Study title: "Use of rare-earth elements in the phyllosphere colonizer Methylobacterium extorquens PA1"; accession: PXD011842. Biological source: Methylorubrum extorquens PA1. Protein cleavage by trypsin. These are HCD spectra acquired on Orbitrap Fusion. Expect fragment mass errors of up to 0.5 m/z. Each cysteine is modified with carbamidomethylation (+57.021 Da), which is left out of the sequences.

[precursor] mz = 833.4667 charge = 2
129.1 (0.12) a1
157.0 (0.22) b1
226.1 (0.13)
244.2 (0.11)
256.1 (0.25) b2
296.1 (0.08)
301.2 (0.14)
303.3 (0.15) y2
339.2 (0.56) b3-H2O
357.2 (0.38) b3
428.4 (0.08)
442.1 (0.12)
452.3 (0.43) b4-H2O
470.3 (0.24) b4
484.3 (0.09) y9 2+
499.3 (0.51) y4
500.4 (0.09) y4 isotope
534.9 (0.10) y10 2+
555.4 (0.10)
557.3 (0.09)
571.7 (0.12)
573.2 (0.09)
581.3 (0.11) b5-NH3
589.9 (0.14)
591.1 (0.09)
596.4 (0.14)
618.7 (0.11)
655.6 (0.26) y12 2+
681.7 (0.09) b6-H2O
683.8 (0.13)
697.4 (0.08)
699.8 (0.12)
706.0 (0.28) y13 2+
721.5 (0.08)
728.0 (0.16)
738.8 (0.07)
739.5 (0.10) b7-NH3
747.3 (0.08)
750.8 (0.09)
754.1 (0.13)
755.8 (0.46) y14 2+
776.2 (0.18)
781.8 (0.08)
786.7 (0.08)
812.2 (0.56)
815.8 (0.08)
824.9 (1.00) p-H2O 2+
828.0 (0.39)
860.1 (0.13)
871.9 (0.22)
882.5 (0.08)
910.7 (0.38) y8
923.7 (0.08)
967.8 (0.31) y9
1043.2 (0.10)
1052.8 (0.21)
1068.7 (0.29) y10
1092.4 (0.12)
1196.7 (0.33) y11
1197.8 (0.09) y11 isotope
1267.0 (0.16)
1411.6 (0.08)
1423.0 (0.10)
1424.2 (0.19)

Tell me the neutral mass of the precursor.
It is 1664.919 Da, since (m/z − 1.00728) × 2 gives that value.

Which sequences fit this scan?
#1 [+43.0058]-LVTLQTGPEGKPVQR | good

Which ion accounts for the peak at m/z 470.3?
Ion b4 is the peak at m/z 470.3: the first 4 residues (LVTL), charge 1+.

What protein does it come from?
Succinate--CoA ligase [ADP-forming] subunit beta (mtkA, A0A1S1P402), residues 81 to 95.

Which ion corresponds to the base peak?
The peak at m/z 824.9 is p-H2O 2+: the whole peptide after loss of water.

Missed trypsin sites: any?
There are none.